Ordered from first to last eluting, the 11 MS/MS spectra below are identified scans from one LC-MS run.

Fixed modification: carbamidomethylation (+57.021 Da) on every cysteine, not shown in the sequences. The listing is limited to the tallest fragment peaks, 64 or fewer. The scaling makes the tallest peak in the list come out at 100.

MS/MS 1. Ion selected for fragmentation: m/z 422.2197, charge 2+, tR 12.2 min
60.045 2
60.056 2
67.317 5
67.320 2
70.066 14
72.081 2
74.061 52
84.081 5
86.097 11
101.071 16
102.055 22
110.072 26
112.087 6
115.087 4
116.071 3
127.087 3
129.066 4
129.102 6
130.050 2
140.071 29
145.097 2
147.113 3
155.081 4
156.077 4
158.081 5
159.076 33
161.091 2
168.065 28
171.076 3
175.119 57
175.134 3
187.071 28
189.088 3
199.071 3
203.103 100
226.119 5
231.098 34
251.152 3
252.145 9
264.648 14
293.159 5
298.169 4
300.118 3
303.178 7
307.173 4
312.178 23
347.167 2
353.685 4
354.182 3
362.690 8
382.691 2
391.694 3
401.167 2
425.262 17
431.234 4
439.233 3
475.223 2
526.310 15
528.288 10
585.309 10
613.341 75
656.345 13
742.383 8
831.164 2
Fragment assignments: {"immonium S": 60.045, "a1": 74.061, "immonium L/I": 86.097, "immonium E": 102.055, "immonium H": 110.072, "immonium R-NH3": 112.087, "internal ST-CO": 161.091, "internal ST-H2O": 171.076, "y1": 175.119, "internal ST": 189.088, "a2": 203.103, "b2": 231.098, "internal IH": 251.152, "y5-H2O++": 298.169, "b3-H2O": 300.118, "y5++": 307.173, "y2": 312.178, "y6-H2O++": 362.690, "b4-H2O": 401.167, "y3": 425.262, "internal STIH": 439.233, "y4": 526.310, "y5": 613.341, "y6": 742.383}
First choice: TESTIHR
Posterior probability: 0.99

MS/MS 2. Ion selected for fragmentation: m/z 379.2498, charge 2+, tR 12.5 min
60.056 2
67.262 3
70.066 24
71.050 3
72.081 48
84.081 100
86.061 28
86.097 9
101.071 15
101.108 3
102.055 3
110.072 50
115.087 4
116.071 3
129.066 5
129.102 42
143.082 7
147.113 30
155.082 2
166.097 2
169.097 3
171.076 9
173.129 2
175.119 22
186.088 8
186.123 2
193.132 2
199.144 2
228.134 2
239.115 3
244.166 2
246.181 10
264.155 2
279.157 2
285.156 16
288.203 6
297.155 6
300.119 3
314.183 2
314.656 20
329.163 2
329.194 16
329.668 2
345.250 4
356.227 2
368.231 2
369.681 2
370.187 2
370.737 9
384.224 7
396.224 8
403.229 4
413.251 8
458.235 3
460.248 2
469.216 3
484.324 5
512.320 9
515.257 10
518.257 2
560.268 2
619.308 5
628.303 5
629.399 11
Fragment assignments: {"immonium V": 72.081, "immonium K-NH3": 84.081, "immonium Q": 101.071, "a1": 101.108, "y1-H2O": 129.102, "y1": 147.113, "b2-NH3": 169.097, "b2": 186.123, "y2": 246.181, "internal GQV": 285.156, "b3-NH3": 297.155, "b3": 314.183, "y3": 345.250, "precursor-NH3++": 370.737, "internal GQVV": 384.224, "b4-NH3": 396.224, "b4": 413.251, "a5": 484.324, "b5": 512.320, "y6": 629.399}
First choice: KGQVVVK
Posterior probability: 0.99

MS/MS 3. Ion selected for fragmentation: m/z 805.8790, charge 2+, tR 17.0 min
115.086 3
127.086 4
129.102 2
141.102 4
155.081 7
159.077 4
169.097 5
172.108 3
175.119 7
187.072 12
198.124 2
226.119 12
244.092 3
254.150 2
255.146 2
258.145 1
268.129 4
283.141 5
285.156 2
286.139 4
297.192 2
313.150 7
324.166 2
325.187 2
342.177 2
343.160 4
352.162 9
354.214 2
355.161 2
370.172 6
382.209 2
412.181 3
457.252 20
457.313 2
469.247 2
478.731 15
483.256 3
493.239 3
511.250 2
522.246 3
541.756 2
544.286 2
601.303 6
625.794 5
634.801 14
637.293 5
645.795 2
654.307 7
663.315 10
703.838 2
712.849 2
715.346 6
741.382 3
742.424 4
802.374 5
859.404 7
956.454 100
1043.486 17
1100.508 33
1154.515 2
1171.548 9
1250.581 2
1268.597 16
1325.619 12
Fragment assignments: {"internal GP-CO": 127.086, "internal PA-CO": 141.102, "internal GP": 155.081, "a2": 159.077, "internal PA": 169.097, "y1": 175.119, "b2": 187.072, "internal GPA": 226.119, "internal VGP": 254.150, "a3": 258.145, "b3-H2O": 268.129, "internal PGQ": 283.141, "b3": 286.139, "internal PAGS": 313.150, "internal VGPA": 325.187, "b4": 343.160, "internal SPGQ": 370.172, "y4": 457.252, "y10++": 478.731, "a6": 483.256, "b6-H2O": 493.239, "b6": 511.250, "y11++": 522.246, "y12-H2O++": 541.756, "y5": 544.286, "y6": 601.303, "y14-H2O++": 625.794, "y14++": 634.801, "b8-H2O": 637.293, "y15-H2O++": 654.307, "y15++": 663.315, "y16-H2O++": 703.838, "y16++": 712.849, "y7": 715.346, "y8": 802.374, "y9": 859.404, "y10": 956.454, "y11": 1043.486, "y12": 1100.508, "b14": 1154.515, "y13": 1171.548, "y14-H2O": 1250.581, "y14": 1268.597, "y15": 1325.619}
First choice: GEVGPAGSPGSNGSPGQR
Posterior probability: 0.99

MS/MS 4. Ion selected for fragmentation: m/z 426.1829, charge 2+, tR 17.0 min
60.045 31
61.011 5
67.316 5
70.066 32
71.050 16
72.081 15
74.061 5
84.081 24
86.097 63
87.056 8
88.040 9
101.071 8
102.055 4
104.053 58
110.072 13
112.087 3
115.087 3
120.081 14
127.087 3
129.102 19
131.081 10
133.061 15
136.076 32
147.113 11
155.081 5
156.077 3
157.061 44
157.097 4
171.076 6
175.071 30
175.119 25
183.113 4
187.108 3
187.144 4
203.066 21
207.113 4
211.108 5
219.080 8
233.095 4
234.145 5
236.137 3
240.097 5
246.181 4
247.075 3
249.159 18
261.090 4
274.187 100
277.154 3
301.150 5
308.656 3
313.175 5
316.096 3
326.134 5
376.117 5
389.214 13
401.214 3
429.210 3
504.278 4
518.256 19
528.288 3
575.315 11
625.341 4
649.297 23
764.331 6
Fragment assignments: {"a1": 60.045, "immonium V": 72.081, "immonium D": 88.040, "immonium E": 102.055, "immonium M": 104.053, "immonium R-NH3": 112.087, "a2": 175.071, "y1": 175.119, "b2": 203.066, "internal DM-CO": 219.080, "internal ME-CO": 233.095, "internal DM": 247.075, "internal ME": 261.090, "y2": 274.187, "b3-H2O": 316.096, "internal DME": 376.117, "y3": 389.214, "y4": 518.256, "y5": 649.297}
First choice: SDMEDVR
Posterior probability: 0.99

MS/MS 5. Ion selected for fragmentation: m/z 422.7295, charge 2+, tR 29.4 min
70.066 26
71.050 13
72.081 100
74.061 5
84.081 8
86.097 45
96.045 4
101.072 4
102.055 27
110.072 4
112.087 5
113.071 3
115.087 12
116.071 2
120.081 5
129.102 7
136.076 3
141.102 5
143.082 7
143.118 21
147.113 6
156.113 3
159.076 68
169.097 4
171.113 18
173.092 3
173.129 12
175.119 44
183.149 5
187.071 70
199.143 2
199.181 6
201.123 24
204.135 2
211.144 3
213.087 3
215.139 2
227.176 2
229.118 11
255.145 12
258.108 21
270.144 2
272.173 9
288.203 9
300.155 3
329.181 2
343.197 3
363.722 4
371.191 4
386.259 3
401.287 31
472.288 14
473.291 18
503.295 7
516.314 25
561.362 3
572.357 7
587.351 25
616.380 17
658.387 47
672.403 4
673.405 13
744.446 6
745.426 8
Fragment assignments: {"immonium L/I": 86.097, "immonium E": 102.055, "immonium R-NH3": 112.087, "internal AA-CO": 115.087, "internal AA": 143.082, "a2": 159.076, "y1": 175.119, "b2": 187.071, "internal LL-CO": 199.181, "internal DL-CO": 201.123, "internal LL": 227.176, "internal DL": 229.118, "b3": 258.108, "y2": 288.203, "internal ADL": 300.155, "internal AADL": 371.191, "y3": 401.287, "y4": 516.314, "y5": 587.351, "y6": 658.387}
First choice: GEAADLLR
Posterior probability: 0.99

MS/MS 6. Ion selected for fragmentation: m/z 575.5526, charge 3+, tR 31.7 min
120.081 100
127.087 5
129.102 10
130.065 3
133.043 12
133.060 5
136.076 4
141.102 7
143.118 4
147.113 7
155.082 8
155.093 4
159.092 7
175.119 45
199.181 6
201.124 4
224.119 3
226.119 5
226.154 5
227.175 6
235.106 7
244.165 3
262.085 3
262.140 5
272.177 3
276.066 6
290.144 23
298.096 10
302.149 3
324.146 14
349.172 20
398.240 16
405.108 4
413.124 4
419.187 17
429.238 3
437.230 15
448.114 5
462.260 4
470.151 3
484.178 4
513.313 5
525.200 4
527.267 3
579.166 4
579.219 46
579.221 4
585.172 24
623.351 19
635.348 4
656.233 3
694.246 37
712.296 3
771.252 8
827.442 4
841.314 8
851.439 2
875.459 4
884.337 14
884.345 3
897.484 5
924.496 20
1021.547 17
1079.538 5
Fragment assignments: {"immonium F": 120.081, "immonium C(cam)": 133.043, "immonium W": 159.092, "y1": 175.119, "a2": 272.177, "internal CD": 276.066, "y2": 290.144, "internal HC": 298.096, "internal WH": 324.146, "internal DCE": 405.108, "internal HCD": 413.124, "y3": 419.187, "b3": 437.230, "internal CDGD": 448.114, "internal WHC": 484.178, "y4": 579.219, "y5": 694.246, "y6": 841.314, "b7": 884.337}
First choice: LWHCDGDFDCEDR
Posterior probability: 0.99

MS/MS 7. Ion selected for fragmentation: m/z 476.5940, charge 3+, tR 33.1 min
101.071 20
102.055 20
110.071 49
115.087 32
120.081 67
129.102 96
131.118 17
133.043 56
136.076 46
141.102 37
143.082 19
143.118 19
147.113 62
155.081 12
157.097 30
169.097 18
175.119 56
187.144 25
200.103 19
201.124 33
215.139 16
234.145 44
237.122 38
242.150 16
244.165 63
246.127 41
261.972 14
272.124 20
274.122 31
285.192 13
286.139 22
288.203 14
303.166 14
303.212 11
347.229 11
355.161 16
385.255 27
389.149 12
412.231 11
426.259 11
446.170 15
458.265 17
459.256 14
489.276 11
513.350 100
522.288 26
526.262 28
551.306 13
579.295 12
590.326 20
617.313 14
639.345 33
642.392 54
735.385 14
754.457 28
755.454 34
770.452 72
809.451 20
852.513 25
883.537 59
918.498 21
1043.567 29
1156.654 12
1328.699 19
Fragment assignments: {"immonium Q": 101.071, "immonium E": 102.055, "a2": 129.102, "immonium C(cam)": 133.043, "y1": 147.113, "b2": 157.097, "b3": 272.124, "internal GDL": 286.139, "y2": 303.212, "internal QEP": 355.161, "internal DLC": 389.149, "internal GDLC": 446.170, "y4": 513.350, "y8++": 522.288, "y5": 642.392, "y6": 770.452, "y7": 883.537, "y8": 1043.567, "y9": 1156.654, "y11": 1328.699}
First choice: VGDLCLQEPLRK
Posterior probability: 0.99

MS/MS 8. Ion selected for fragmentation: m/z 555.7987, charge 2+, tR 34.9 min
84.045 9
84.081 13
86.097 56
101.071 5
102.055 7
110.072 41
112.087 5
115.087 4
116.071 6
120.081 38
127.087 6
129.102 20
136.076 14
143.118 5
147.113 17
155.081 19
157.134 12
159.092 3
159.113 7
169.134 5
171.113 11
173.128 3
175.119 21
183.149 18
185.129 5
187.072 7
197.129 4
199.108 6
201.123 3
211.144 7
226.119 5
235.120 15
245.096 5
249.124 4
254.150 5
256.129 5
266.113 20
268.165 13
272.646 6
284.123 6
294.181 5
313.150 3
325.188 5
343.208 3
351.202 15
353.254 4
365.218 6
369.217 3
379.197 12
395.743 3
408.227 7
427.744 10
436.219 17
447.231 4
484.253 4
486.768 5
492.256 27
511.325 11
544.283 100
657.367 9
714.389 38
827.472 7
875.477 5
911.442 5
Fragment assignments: {"immonium E-H2O": 84.045, "immonium L/I": 86.097, "a1": 102.055, "immonium R-NH3": 112.087, "internal GP-CO": 127.087, "internal LG-CO": 143.118, "internal GP": 155.081, "internal LG": 171.113, "y1": 175.119, "internal PL-CO": 183.149, "b2": 187.072, "internal PL": 211.144, "internal PGA": 226.119, "a3": 256.129, "b3-H2O": 266.113, "internal GPL": 268.165, "y6++": 272.646, "b3": 284.123, "internal PGAS": 313.150, "internal GPLG": 325.188, "b4-H2O": 379.197, "b5-H2O": 436.219, "y5": 447.231, "y6": 544.283, "y7": 657.367, "y8": 714.389, "y9": 827.472}
First choice: EGPLGLPGASGR
Posterior probability: 0.99

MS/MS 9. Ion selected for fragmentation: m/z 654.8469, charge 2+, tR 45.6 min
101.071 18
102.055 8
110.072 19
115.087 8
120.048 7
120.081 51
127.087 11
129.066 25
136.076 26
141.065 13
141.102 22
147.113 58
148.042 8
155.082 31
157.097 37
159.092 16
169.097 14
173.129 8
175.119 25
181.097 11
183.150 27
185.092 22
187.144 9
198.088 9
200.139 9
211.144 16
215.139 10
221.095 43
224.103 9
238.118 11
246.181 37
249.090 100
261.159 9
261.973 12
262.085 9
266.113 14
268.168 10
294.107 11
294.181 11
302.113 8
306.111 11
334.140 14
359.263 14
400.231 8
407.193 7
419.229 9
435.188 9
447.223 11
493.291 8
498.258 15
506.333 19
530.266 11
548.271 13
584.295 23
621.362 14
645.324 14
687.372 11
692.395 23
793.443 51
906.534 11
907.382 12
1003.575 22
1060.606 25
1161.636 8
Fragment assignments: {"a1": 120.048, "immonium F": 120.081, "internal GP-CO": 127.087, "y1": 147.113, "internal GP": 155.082, "internal PL-CO": 183.150, "b2-CH4SO": 185.092, "internal LT-CO": 187.144, "internal PL": 211.144, "internal LT": 215.139, "a2": 221.095, "y2": 246.181, "b2": 249.090, "internal FI": 261.159, "internal GPL": 268.168, "b3": 306.111, "internal ADF": 334.140, "y3": 359.263, "internal TADF": 435.188, "internal ADFI": 447.223, "y9-H2O++": 493.291, "internal PLTAD": 498.258, "y4": 506.333, "y5": 621.362, "internal PLTADF": 645.324, "y6": 692.395, "y7": 793.443, "y8": 906.534, "y9": 1003.575, "y10": 1060.606, "y11": 1161.636}
First choice: M(ox)TGPLTADFIVK
Posterior probability: 0.99

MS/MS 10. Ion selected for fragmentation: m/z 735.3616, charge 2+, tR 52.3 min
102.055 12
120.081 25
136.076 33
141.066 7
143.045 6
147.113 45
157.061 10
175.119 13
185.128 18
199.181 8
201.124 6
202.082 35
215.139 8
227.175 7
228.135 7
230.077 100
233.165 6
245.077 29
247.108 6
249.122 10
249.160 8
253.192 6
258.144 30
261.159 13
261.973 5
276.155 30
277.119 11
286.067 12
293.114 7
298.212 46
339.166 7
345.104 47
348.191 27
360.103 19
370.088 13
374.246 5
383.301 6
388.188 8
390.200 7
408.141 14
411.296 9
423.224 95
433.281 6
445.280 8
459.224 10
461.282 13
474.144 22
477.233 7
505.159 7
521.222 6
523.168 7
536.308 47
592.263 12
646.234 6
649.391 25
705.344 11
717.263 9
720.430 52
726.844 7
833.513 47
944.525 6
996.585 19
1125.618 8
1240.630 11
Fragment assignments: {"immonium E": 102.055, "immonium F": 120.081, "immonium Y": 136.076, "y1": 147.113, "internal LA": 185.128, "internal LI-CO": 199.181, "a2": 202.082, "internal LI": 227.175, "b2": 230.077, "internal IF-CO": 233.165, "internal DE": 245.077, "internal FE-CO": 249.122, "y2-H2O": 258.144, "internal IF": 261.159, "y2": 276.155, "internal FE": 277.119, "internal EY": 293.114, "internal LAL": 298.212, "b3": 345.104, "internal YLA": 348.191, "internal DDE": 360.103, "internal LIF": 374.246, "internal IFE": 390.200, "internal DEY": 408.141, "internal LALI": 411.296, "y3": 423.224, "internal ALIF": 445.280, "b4": 474.144, "internal EYLA": 477.233, "internal DEYL": 521.222, "internal DDEY": 523.168, "y4": 536.308, "y5": 649.391, "y6": 720.430, "precursor-NH3++": 726.844, "y7": 833.513, "y8": 996.585, "y9": 1125.618}
First choice: NDDEYLALIFEK
Posterior probability: 0.99

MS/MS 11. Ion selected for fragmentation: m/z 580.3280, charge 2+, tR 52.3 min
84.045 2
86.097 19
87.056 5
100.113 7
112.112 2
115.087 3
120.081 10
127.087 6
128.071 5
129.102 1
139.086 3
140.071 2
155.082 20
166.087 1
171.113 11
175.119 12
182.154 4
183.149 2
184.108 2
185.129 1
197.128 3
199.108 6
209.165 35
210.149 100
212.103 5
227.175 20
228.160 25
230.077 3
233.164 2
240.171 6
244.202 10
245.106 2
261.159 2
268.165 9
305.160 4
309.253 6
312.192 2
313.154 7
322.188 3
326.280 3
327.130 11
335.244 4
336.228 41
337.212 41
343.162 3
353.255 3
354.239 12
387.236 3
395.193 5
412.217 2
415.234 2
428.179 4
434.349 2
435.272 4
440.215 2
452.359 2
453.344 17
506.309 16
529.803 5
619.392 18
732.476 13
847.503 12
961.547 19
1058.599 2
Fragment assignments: {"immonium L/I": 86.097, "immonium N": 87.056, "immonium F": 120.081, "a2": 171.113, "y1": 175.119, "b2": 199.108, "y2-NH3": 305.160, "b3": 313.154, "y2": 322.188, "internal PND": 327.130, "internal NDL": 343.162, "b4": 428.179, "y3": 435.272, "internal PNDL": 440.215, "y4": 506.309, "y9++": 529.803, "y5": 619.392, "y6": 732.476, "y7": 847.503, "y8": 961.547, "y9": 1058.599}
First choice: TPNDLLALFR
Posterior probability: 0.99

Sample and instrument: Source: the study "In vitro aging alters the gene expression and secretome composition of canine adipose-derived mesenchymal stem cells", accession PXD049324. The sample material stems from Canis lupus familiaris. Recorded for this sample: strain: adipose-derived mesenchymal stem cells; material: secretome (conditioned culture medium); health: healthy donor; medium: serum-free DMEM low glucose, 48 h; extract: TCA/deoxycholate protein precipitation, trypsin digest. Digestion protease: trypsin. Instrument used: Q Exactive Plus.